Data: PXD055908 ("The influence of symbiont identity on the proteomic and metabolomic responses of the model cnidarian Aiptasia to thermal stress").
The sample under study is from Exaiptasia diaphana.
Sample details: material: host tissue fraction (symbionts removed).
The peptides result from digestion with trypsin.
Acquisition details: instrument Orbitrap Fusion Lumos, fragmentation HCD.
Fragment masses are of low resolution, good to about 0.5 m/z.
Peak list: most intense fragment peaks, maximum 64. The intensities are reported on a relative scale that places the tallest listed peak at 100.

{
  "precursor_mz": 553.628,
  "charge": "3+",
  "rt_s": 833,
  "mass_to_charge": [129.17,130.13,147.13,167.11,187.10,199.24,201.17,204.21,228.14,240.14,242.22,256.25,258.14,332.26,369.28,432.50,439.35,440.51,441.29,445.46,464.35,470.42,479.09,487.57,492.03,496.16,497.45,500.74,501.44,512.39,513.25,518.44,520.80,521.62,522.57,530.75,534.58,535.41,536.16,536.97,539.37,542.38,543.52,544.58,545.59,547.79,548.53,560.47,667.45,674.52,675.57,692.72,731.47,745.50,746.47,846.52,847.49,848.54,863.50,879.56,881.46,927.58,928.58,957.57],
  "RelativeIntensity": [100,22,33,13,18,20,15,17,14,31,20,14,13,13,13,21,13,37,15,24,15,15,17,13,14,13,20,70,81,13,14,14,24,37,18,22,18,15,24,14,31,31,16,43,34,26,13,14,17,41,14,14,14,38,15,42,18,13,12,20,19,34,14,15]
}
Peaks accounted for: y1 = 147.13; y2 = 204.21; y3 = 332.26; y4 = 445.46; y5 = 560.47; y6 = 674.52; y7 = 745.50; y8 = 846.52; b2 = 258.14; y1-H2O = 129.17; b3-H2O = 369.28; b5-H2O = 539.37; b6-H2O = 667.45; y9-NH3 or a9 = 957.57; precursor-H2O+++ = 547.79; y6 iso1 = 675.57; y7 iso1 = 746.47; y8 iso1 = 847.49
Call: EKEAVQQTANDLKGK (firm)
Modifications: none | Formula: C69H119N21O26 | Calculated monoisotopic mass: 1657.8635 Da | Explained intensity: 32% | Cleavages seen: 9 of 14 | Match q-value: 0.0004 | Organism: Exaiptasia diaphana | Observed mass: 1657.862 Da | Residues whose order the peaks leave open: E1-K2, E3-Q7